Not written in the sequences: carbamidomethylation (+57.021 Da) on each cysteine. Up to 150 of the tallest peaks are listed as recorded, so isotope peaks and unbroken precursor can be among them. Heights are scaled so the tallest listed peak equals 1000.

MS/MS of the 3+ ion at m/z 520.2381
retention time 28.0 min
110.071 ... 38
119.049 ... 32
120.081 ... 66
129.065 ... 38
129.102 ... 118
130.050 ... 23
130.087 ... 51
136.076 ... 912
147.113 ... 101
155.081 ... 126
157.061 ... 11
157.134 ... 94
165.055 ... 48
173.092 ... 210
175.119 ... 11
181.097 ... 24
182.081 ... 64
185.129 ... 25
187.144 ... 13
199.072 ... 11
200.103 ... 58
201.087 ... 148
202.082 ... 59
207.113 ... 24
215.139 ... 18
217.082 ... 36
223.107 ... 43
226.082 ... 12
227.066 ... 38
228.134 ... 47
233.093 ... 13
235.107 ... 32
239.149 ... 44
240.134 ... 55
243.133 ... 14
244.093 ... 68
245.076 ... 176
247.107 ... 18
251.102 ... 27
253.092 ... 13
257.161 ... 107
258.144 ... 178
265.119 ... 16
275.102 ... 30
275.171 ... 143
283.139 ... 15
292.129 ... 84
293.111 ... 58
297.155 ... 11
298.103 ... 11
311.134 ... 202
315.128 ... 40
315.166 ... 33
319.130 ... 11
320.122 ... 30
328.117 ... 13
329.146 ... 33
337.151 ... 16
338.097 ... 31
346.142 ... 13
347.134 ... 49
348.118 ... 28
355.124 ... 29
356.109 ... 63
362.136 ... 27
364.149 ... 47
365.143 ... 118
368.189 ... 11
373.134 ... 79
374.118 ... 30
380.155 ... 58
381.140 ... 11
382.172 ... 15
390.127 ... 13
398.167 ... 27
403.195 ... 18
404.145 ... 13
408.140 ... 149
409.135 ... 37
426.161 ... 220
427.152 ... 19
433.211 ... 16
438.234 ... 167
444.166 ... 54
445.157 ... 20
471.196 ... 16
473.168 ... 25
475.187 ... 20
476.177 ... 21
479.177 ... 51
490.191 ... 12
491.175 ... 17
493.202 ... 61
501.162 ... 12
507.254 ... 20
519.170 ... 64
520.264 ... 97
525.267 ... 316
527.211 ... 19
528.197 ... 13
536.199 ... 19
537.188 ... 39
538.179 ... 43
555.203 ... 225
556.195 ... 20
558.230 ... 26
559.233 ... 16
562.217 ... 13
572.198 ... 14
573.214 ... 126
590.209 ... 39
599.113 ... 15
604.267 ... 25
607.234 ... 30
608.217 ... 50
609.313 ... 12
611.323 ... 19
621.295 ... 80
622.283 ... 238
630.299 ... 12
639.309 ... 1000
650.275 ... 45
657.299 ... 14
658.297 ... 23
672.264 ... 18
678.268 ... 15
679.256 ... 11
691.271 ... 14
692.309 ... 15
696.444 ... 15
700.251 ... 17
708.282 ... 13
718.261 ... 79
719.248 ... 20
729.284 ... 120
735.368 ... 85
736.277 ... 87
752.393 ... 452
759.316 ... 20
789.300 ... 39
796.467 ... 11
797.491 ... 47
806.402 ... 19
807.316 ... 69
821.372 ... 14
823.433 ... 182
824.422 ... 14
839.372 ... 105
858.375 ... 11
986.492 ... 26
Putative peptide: EAQDEYAINSYQK
How sure: 0.99
PTMs: none | Chemical formula: C67H99N17O26 | Intensity explained: 75% | Cleavages seen: 10 of 12 | Species: Sordaria macrospora | Precursor neutral mass: 1557.692 Da
Interpreted peaks: 129.102 = y1-H2O | 130.087 = y1-NH3 | 136.076 = Imm-Y | 147.113 = y1 | 157.134 = int(AI-CO) | 173.092 = a2 | 185.129 = int(AI) | 200.103 = int(AQ) | 201.087 = b2 | 202.082 = int(NS) | 207.113 = int(YA-CO) | 217.082 = int(DE-CO) | 223.107 = int(SY-CO) | 227.066 = int(DE-H2O) | 228.134 = int(IN) | 233.093 = int(SY-H2O) | 235.107 = int(YA) | 244.093 = int(QD) | 245.076 = int(DE) | 251.102 = int(SY) | 257.161 = y2-H2O | 258.144 = y2-NH3 | 265.119 = int(EY-CO) | 275.102 = int(EY-H2O) | 275.171 = y2 | 292.129 = int(YQ) | 293.111 = int(EY) | 297.155 = int(INS-H2O) | 311.134 = b3-H2O | 315.128 = int(AQD) | 315.166 = int(INS) | 329.146 = b3 | 346.142 = int(EYA-H2O) | 347.134 = int(NSY-H2O) | 355.124 = int(QDE-H2O) | 364.149 = int(EYA) | 365.143 = int(NSY) | 368.189 = y6-NH3²⁺ | 373.134 = int(QDE) | 390.127 = int(DEY-H2O) | 408.140 = int(DEY) | 426.161 = b4-H2O | 438.234 = y3 | 479.177 = int(DEYA) | 493.202 = int(NSYQ) | 507.254 = y4-H2O | 525.267 = y4 | 536.199 = int(QDEY) | 555.203 = b5-H2O | 573.214 = b5 | 621.295 = y5-H2O | 622.283 = y5-NH3 | 639.309 = y5 | 708.282 = a6 | 718.261 = b6-H2O | 719.248 = b6-NH3 | 735.368 = y6-NH3 | 736.277 = b6 | 752.393 = y6 | 789.300 = b7-H2O | 806.402 = y7-NH3 | 807.316 = b7 | 823.433 = y7 | 986.492 = y8

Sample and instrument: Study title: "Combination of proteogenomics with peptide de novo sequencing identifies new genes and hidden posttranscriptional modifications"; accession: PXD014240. Sample origin: Sordaria macrospora. The sample: strain: R19027 (wild type); genotype: wild type; genome: PRJNA391581; material: mycelium; time: 7 days; medium: BMM liquid medium; method: trypsin digestion, pH 8. Digested with trypsin.